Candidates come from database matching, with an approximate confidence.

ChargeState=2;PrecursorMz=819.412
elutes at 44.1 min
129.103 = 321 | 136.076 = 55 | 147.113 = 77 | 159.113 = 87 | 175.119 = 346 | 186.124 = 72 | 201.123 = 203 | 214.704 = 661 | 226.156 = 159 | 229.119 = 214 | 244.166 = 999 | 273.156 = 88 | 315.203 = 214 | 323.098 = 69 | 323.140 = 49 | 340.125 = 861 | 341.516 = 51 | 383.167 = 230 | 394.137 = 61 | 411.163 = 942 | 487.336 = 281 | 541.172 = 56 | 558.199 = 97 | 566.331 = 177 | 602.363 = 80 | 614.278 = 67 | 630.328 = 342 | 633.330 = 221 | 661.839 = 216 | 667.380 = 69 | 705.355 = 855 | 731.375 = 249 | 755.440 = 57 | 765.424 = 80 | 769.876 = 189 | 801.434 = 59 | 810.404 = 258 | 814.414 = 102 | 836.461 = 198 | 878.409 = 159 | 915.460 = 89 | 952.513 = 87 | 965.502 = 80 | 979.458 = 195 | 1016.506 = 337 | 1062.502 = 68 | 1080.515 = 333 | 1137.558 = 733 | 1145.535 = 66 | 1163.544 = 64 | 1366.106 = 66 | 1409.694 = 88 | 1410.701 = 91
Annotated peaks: 175.12: y1 +R, 487.34: y4 +AIK, 602.36: y5 +D, 765.42: y6 +Y, 836.46: y7 +A, 965.50: y8 +E, 1137.56: y10 +GD, 633.33: y11²⁺ +K, 661.84: y12²⁺ +G, 1409.69: y13 +S, 705.36: y13²⁺, 769.88: y14²⁺ +E, 229.12: b2 +VE, 201.12: a2, 810.40: precursor-H2O²⁺, 273.16: internal SGK, 136.08: imm(Y), 1410.70: y13 M+1
Rank 1: VESGKGDEAYDAIKR - secure, 99%
Molecular formula: C69H112N20O26 | Explained intensity: 36% | Bonds covered: 11 of 14 | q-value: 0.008 | Measured neutral mass: 1636.809 Da | Order not shown by the fragments: G6-D7, A12-K14

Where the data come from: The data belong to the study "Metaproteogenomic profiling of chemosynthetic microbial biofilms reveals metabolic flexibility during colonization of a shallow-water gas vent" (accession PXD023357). Sample conditions: organism: microbial mat metagenome (Epsilon- and Gammaproteobacteria); material: filamentous microbial biofilm; setting: shallow-water marine gas vent, about 3 m depth; extract: total protein, Laemmli buffer and urea, in-gel trypsin digest; method: label-free nanoLC-MS/MS, C18, Q Exactive HF, data-dependent acquisition. Enzymatic digestion was performed using trypsin.